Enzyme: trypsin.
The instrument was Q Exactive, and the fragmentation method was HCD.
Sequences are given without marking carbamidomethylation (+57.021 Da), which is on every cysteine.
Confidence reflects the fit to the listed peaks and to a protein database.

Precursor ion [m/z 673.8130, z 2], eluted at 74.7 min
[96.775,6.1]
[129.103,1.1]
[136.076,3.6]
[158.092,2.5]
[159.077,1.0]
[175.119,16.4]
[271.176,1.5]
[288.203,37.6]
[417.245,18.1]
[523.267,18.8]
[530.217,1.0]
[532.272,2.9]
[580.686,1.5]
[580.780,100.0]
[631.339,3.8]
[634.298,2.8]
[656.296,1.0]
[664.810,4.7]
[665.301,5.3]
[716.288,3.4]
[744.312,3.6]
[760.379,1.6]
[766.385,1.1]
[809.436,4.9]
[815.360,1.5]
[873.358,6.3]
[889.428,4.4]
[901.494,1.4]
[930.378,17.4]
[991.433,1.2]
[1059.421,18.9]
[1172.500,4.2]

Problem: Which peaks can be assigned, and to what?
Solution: 175.12 y1 +R, 288.20 y2 +L, 417.25 y3 +E, 532.27 y4 +D, 631.34 y5 +V, 760.38 y6 +E, 889.43 y7 +E, 523.27 y8^2+ +R, 580.78 y9^2+ +D, 716.29 b6, 815.36 b7 +V, 930.38 b8 +D, 1059.42 b9 +E, 530.22 b9^2+, 1172.50 b10 +L, 158.09 y1-17, 271.18 y2-17, 159.08 a2, 664.81 precursor-18^2+, 665.30 precursor-17^2+

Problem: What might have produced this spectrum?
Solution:
1. ADDREEVDELR (99%)

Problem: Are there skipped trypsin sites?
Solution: Missed cleavages: 1; C-terminal to R4.

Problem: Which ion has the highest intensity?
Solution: m/z 580.780 is assigned as y9^2+, that is, the last 9 residues (DREEVDELR), charge 2+.

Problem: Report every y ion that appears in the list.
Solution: y1, y2, y3, y4, y5, y6, y7, y8 and y9.

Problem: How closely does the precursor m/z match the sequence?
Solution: The computed m/z is 673.8128; the error is therefore +0.3 ppm.